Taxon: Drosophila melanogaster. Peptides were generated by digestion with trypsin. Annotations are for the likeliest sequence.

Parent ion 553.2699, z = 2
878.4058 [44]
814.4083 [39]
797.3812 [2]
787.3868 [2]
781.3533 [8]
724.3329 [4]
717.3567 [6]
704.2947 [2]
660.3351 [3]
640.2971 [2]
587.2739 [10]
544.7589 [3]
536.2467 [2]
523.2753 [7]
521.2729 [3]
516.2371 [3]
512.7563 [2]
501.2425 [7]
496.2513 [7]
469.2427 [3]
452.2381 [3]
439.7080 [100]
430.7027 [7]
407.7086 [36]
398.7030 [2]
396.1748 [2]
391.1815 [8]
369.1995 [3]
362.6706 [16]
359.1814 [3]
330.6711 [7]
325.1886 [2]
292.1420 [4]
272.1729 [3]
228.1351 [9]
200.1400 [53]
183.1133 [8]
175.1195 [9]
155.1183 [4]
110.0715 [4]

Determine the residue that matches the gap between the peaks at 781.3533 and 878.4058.
It works out to 97.0525, which fits proline (P) (residue mass 97.0528).

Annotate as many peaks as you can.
[(175.12, "y1+"), (369.20, "y3+"), (516.24, "y4+"), (587.27, "y5+"), (724.33, "y6+"), (362.67, "y6++"), (781.35, "y7+"), (391.18, "y7++"), (878.41, "y8+"), (439.71, "y8++"), (496.25, "y9++"), (228.14, "b2+"), (325.19, "b3+"), (452.24, "y4-CH4SO+"), (523.28, "y5-CH4SO+"), (660.34, "y6-CH4SO+"), (330.67, "y6-CH4SO++"), (717.36, "y7-CH4SO+"), (359.18, "y7-CH4SO++"), (814.41, "y8-CH4SO+"), (407.71, "y8-CH4SO++"), (200.14, "a2+"), (521.27, "prec-CH4SO++"), (544.76, "prec-NH3++"), (292.14, "internal PGH"), (110.07, "Imm-H")]

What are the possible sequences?
1. NLPGHAM(ox)GHR - secure

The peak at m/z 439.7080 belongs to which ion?
m/z 439.7080 is labelled y8++, which refers to the last 8 residues (PGHAMGHR), charge 2+.